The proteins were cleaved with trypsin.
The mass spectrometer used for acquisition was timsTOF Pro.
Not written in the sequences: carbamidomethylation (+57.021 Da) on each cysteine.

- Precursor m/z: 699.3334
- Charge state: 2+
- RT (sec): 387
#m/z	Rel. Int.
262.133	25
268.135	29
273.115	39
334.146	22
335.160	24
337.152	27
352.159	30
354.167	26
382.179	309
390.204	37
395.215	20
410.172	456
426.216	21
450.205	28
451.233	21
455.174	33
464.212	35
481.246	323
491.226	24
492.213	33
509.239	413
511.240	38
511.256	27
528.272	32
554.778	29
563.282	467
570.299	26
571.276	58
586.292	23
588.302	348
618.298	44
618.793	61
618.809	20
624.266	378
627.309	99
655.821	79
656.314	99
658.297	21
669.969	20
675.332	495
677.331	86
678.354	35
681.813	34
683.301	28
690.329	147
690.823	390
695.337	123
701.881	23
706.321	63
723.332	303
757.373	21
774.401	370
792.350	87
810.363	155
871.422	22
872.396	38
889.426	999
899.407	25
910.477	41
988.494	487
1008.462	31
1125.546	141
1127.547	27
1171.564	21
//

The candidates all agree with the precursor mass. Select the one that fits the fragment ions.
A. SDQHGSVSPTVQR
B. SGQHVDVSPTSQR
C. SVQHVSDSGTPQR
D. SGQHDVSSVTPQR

B, sequence SGQHVDVSPTSQR. Looking at matched b and y ions, we get 1 for A, 17 for B, 1 for C and 9 for D.

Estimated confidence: 99%
Peak labels: 273.115 b(3) | 352.159 int. HVD | 382.179 a(4) | 390.204 y(3) | 410.172 b(4) | 481.246 a(5) | 491.226 b(5)-H2O | 492.213 b(5)-NH3 | 509.239 b(5) | 563.282 y(10)++ | 571.276 y(5)-NH3 | 588.302 y(5) | 618.298 y(11)-H2O++ | 618.793 y(11)-NH3++ | 624.266 b(6) | 627.309 y(11)++ | 655.821 y(12)++ | 675.332 y(6) | 690.329 p-H2O++ | 690.823 p-NH3++ | 695.337 a(7) | 723.332 b(7) | 757.373 y(7)-NH3 | 774.401 y(7) | 792.350 b(8)-H2O | 810.363 b(8) | 871.422 y(8)-H2O | 872.396 y(8)-NH3 | 889.426 y(8) | 988.494 y(9) | 1008.462 b(10) | 1125.546 y(10)